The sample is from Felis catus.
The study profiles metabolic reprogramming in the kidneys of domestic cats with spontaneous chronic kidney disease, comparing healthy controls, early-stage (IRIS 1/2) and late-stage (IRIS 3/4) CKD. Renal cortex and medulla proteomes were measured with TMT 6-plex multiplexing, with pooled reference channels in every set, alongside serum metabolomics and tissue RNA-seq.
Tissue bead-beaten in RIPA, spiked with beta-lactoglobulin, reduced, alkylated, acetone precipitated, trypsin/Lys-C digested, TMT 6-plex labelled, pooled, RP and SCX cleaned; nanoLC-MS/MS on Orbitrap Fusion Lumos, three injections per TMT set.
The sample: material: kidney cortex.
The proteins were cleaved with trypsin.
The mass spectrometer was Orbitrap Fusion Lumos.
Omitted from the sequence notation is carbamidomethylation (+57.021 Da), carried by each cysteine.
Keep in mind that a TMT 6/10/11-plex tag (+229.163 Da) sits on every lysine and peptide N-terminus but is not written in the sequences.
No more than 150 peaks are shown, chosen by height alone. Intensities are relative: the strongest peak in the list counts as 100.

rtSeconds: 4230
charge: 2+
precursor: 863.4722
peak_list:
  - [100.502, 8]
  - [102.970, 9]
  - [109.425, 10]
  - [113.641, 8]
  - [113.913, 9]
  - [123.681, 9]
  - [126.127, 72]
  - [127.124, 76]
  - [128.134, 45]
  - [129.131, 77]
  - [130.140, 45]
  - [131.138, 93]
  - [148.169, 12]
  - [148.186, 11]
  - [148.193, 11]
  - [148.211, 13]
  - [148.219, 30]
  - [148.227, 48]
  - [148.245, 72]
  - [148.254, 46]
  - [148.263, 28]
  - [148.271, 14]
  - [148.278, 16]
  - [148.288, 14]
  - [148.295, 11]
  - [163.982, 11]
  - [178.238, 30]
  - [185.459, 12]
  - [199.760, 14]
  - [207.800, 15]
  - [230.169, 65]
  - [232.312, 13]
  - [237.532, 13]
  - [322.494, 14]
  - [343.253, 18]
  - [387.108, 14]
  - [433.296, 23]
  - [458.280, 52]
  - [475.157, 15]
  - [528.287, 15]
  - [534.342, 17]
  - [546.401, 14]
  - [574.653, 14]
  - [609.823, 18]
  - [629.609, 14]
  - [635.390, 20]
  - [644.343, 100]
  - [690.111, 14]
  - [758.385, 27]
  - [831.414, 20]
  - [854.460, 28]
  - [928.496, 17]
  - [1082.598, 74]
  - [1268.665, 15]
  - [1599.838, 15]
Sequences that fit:
* IDAN(deam)NVAYTTGK - 99%
Modified residues: deamidation on N4 | Monoisotopic mass: 1724.9351 Da | Error: -3.0 ppm | Matched intensity: 57% | Bond coverage: 8 of 11 | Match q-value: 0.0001 | Taxon: Felis catus | Order not shown by the fragments: A3-N4, V6-A7, G11-K12
Annotation: tag reporter at 126.127, tag reporter at 127.124, tag reporter at 128.134, tag reporter at 129.131, tag reporter at 130.140, tag reporter at 131.138, whole tag at 230.169, b1 at 343.253, y2 at 433.296, b2 at 458.280, y3 at 534.342, y4 at 635.390, b4 at 644.343, b5 at 758.385, precursor-H2O++ at 854.460, b7 at 928.496, y8 at 1082.598, y10 at 1268.665